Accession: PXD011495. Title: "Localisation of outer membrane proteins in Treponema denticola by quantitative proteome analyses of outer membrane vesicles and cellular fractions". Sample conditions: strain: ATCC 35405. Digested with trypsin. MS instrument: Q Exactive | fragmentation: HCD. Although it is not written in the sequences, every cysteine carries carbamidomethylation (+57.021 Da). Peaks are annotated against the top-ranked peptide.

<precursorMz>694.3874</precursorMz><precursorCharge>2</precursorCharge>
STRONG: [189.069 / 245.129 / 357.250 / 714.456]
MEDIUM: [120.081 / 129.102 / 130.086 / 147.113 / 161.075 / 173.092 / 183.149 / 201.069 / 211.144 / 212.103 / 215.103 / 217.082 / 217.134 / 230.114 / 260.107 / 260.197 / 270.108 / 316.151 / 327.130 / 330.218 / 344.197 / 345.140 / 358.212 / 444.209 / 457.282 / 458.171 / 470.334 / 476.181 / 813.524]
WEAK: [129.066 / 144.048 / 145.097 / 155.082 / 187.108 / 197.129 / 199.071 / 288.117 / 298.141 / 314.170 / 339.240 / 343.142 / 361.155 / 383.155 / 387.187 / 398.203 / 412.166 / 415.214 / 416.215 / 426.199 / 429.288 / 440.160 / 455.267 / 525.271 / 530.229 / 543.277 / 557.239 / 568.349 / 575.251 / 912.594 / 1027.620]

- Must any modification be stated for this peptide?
  No, nothing to report.

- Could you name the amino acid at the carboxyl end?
  Lysine, K.

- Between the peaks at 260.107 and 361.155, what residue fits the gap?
  The residue matching the gap of 101.048 is threonine (T), residue mass 101.048.

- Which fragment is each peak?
  y1 at 147.11; y2 at 260.20; y3 at 357.25; y4 at 470.33; y6 at 714.46; y7 at 813.52; y8 at 912.59; y9 at 1027.62; b2 at 189.07; b3 at 260.11; b4 at 361.16; b5 at 476.18; b6 at 575.25; y1-H2O at 129.10; y1-NH3 at 130.09; y3-H2O at 339.24; b4-H2O at 343.14; b5-H2O at 458.17; b6-H2O at 557.24; a2 at 161.08; internal GA at 129.07; internal AT-CO at 145.10; internal AT-H2O at 155.08; internal AT at 173.09; internal IP-CO at 183.15; internal DV-CO at 187.11; internal VP at 197.13; internal TD-H2O at 199.07; internal IP at 211.14; internal GAT-H2O at 212.10; internal DV at 215.10; internal TD at 217.08; internal PF-CO at 217.13; internal GAT at 230.11; internal PF at 245.13; internal ATD-H2O at 270.11; internal ATD at 288.12; internal TDV-H2O at 298.14; internal DVV at 314.17; internal TDV at 316.15; internal VPF at 344.20; internal GATD at 345.14; internal PFI at 358.21; internal ATDV at 387.19; internal PFIP at 455.27; internal VPFI at 457.28; internal PFIPI at 568.35; immonium F at 120.08

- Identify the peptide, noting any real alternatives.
  MGATDVVPFIPIK (0.99)

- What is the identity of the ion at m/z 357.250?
  That peak, m/z 357.250, is y3: the last 3 residues (PIK), charge 1+.

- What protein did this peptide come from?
  glutamate formimidoyltransferase (TDE_0296, Q73QZ7), residues 86 to 98.